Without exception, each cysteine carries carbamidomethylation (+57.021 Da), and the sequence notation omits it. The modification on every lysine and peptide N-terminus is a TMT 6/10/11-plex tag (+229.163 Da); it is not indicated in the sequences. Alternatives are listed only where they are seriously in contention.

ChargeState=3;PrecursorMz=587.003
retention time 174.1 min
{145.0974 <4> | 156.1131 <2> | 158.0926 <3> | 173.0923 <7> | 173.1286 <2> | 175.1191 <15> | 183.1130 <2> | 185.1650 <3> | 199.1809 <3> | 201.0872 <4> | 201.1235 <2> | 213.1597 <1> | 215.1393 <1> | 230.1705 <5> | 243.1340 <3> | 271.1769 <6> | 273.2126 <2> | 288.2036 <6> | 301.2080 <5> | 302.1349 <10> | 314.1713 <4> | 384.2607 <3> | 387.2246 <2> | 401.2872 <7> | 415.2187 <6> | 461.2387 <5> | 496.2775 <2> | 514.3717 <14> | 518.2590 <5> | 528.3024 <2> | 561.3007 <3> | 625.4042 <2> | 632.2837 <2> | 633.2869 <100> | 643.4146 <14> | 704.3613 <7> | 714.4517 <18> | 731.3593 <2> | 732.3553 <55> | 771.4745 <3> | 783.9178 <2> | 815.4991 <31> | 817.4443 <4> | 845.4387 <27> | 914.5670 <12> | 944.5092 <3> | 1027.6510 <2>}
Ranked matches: {"ACGDVLVTAELILR": "99%"}
Modified residues: only the fixed ones
Protein: Myoferlin (MYOF, Q9NZM1)
Residues: 1259-1272
Organism: Homo sapiens
Explained peaks:
175.1191  y1
288.2036  y2
401.2872  y3
514.3717  y4
643.4146  y5
714.4517  y6
815.4991  y7
914.5670  y8
1027.6510  y9
301.2080  b1
461.2387  b2
518.2590  b3
633.2869  b4
732.3553  b5
845.4387  b6
944.5092  b7
158.0926  y1-NH3
271.1769  y2-NH3
384.2607  y3-NH3
625.4042  y5-H2O
273.2126  a1
704.3613  a5
817.4443  a6
145.0974  internal-TA-CO
173.0923  internal-TA
173.1286  internal-VT-CO
183.1130  internal-VT-H2O
185.1650  internal-VL-CO
201.0872  internal-AE
201.1235  internal-VT
213.1597  internal-VL
215.1393  internal-EL-CO
243.1340  internal-EL
302.1349  internal-TAE
314.1713  internal-AEL
415.2187  internal-TAEL
230.1705  intact tag

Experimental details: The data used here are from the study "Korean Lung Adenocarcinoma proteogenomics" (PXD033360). This one is from Homo sapiens. Experimental condition: material: lung tissue; clinical group: never-smoker lung adenocarcinoma without EGFR or ALK alteration; extract: tryptic peptides, high-pH reversed-phase fraction, global proteome; fraction: 21. Protein digestion was performed with trypsin. Which instrument and fragmentation? Q Exactive and HCD.